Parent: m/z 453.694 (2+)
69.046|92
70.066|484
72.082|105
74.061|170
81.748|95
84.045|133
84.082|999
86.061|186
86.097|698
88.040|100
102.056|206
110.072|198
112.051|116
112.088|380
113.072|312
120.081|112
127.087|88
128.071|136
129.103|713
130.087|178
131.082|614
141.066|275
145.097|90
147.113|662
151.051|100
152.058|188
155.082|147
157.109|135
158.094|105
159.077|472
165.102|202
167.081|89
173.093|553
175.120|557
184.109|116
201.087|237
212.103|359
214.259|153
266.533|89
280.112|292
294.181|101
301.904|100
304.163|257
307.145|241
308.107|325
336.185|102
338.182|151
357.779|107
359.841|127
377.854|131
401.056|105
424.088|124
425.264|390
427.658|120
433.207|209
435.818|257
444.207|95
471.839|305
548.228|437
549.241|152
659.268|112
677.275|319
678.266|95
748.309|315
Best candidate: GTAEDEER
Match confidence: 0.99
Modified residues: none; Calculated monoisotopic mass: 905.3727 Da; Backbone bonds with an ion: 6 of 7; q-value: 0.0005; Measured neutral mass: 905.373 Da; Stretches of unproven order: G1-T2
Matched peaks:
* 175.120 = y1+
* 304.163 = y2+
* 433.207 = y3+
* 548.228 = y4+
* 677.275 = y5+
* 748.309 = y6+
* 159.077 = b2+
* 157.109 = y1-H2O+
* 158.094 = y1-NH3+
* 659.268 = y5-H2O+
* 141.066 = b2-H2O+
* 212.103 = b3-H2O+
* 131.082 = a2+
* 74.061 = T immonium
* 84.045 = E-H2O immonium
* 88.040 = D immonium
* 102.056 = E immonium
* 112.088 = R-NH3 immonium

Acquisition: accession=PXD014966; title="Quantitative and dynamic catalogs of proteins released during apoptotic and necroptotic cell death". Species sampled: Homo sapiens. Experimental condition: treatment: vehicle (DMSO); time: 7 h; method: label-free. Digestion enzyme: trypsin. Acquired with HCD fragmentation.